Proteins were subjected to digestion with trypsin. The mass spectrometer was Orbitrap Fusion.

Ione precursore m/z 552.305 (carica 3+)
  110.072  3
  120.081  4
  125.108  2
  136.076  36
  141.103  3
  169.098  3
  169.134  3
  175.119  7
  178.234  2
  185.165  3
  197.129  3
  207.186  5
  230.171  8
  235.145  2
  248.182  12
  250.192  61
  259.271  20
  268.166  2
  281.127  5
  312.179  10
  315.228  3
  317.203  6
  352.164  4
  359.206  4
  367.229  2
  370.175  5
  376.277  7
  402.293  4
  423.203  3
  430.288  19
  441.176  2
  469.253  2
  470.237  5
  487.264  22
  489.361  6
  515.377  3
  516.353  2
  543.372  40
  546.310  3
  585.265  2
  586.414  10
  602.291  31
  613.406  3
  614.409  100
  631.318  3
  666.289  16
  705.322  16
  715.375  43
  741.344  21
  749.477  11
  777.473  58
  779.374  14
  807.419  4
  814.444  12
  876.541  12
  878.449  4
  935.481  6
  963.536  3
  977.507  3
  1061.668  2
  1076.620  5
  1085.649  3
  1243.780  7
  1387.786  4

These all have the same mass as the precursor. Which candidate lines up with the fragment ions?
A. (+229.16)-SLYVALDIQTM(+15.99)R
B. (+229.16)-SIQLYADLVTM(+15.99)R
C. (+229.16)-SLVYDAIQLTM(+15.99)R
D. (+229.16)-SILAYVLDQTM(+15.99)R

Option D. Matched ions (b and y): 6 for A, 4 for B, 4 for C and 11 for D.

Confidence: 99%
Peak labels:
136.076,imm(Y)
175.119,y1
230.171,whole tag
317.203,b1
359.206,y3-CH4SO
402.293,a2
423.203,y3
430.288,b2
487.264,y4-CH4SO
515.377,a3
543.372,b3
546.310,parent-H2O(3+)
586.414,a4
602.291,y5-CH4SO
614.409,b4
666.289,y5
715.375,y6-CH4SO
749.477,a5
777.473,b5
779.374,y6
814.444,y7-CH4SO
876.541,b6
878.449,y7
977.507,y8-CH4SO